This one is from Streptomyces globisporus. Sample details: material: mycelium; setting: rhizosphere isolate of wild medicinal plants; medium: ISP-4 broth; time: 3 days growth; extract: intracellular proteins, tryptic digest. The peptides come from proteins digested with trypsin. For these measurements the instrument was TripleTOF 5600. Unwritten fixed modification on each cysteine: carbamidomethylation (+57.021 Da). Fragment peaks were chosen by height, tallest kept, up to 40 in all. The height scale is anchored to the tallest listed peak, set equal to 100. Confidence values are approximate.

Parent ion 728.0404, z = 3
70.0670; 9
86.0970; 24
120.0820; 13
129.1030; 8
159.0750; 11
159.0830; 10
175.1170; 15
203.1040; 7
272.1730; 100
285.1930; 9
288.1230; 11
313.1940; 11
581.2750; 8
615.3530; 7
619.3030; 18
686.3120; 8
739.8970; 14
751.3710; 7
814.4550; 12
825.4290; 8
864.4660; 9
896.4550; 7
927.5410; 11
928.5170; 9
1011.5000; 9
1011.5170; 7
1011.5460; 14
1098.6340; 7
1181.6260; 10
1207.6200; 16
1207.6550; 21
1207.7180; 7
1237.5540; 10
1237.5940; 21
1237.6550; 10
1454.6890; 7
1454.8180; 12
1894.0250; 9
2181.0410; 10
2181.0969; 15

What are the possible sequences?
1. TGETSDLPVTGLFIAVGHDPR (99%)

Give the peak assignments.
70.0670: imm. P
86.0970: imm. L/I
120.0820: imm. F
159.0750: b(2)
175.1170: y(1)
272.1730: y(2)
288.1230: b(3)
581.2750: y(5)
686.3120: b(7)-18
739.8970: y(14)(2+)
751.3710: y(7)
864.4660: y(8)
1011.5460: y(9)
1181.6260: y(11)

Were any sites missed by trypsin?
No, none.